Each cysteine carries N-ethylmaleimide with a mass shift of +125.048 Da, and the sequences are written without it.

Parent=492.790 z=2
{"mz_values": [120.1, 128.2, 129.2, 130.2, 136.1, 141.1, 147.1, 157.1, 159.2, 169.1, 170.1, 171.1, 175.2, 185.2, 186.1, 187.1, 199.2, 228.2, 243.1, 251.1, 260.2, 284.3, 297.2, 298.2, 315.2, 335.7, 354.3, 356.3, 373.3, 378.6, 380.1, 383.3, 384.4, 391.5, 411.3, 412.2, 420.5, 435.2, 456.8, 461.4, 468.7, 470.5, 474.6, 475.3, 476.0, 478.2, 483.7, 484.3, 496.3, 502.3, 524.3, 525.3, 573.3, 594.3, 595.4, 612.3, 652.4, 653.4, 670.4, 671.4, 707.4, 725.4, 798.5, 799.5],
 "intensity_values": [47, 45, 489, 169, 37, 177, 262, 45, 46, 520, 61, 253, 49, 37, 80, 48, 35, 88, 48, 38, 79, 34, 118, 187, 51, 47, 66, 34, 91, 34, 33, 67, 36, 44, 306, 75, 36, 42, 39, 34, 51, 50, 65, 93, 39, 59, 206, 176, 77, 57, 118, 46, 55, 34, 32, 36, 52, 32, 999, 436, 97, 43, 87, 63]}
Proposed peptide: [Acetyl]-SGKPAELLK, 90%
Molecular formula: C44H77N11O14; Share of listed intensity explained: 58%; Backbone bonds with an ion: 7 of 8; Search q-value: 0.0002
Interpreted peaks: 129.2 y1-H2O | 147.1 y1 | 159.2 a2 | 169.1 b2-H2O | 187.1 b2 | 260.2 y2 | 297.2 b3-H2O | 298.2 b3-NH3 | 315.2 b3 | 356.3 y3-NH3 | 373.3 y3 | 412.2 b4 | 483.7 p-H2O++ | 502.3 y4 | 573.3 y5 | 594.3 b6-H2O | 612.3 b6 | 652.4 y6-H2O | 670.4 y6 | 671.4 y6 M+1 | 707.4 b7-H2O | 725.4 b7 | 798.5 y7

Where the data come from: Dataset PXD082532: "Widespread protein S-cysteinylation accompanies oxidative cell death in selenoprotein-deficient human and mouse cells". Organisms in this study: Homo sapiens and Mus musculus. The protease here was trypsin. Instrument: Orbitrap Fusion Lumos; fragmentation: HCD. Fragment m/z values are accurate only to about 0.5.